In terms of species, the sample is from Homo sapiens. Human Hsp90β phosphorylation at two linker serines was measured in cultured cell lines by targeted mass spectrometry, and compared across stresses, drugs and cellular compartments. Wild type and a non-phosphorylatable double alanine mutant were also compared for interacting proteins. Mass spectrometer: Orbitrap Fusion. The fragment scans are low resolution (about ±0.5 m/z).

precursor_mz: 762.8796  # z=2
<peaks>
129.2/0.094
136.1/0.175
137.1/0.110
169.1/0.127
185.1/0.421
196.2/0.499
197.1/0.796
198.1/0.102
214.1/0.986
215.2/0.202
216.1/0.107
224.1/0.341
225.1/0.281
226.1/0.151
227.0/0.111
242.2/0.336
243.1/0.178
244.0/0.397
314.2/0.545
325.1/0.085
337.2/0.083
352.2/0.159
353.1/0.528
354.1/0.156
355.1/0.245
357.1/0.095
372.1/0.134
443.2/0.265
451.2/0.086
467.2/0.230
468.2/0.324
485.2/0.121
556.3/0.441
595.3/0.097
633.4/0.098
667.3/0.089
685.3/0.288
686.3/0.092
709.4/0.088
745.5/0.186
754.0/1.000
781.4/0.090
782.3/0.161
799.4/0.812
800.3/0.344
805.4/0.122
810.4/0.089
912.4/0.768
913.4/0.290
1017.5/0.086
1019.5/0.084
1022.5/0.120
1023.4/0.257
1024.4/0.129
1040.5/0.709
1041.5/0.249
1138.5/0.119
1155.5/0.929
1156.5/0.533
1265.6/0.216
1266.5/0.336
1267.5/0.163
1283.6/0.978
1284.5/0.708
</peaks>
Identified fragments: y_1 = 185.1, y_2 = 314.2, y_3 = 443.2, y_4 = 556.3, y_5 = 685.3, y_6 = 799.4, y_7 = 912.4, y_8 = 1040.5, y_9 = 1155.5, y_10 = 1283.6, b_2 = 242.2, b_4 = 485.2, y_5-H2O = 667.3, y_6-H2O = 781.4, y_6-NH3 = 782.3, y_8-H2O = 1022.5, y_9-NH3 = 1138.5, y_10-H2O = 1265.6, y_10-H2O^2 = 633.4, b_2-H2O = 224.1, b_3-H2O = 352.2, b_3-NH3 = 353.1, b_4-H2O = 467.2, b_4-NH3 = 468.2, b_5-H2O = 595.3, b_6-NH3 = 709.4, a_2 = 214.1, prec-H2O^2 = 754.0, b_3-NH3 M+1 = 354.1, y_5 M+1 = 686.3, y_6 M+1 = 800.3, y_7 M+1 = 913.4, y_8 M+1 = 1041.5, y_9 M+1 = 1156.5, y_10 M+1 = 1284.5
Best hit: QIQDQLNELEER(+10) [99%]
PTMs: a heavy SILAC label on R12
Precursor error: -0.6 ppm
Matched intensity: 71%
Backbone bonds with an ion: 10 of 11
Taxon: Homo sapiens
Residues whose order the peaks leave open: Q1-I2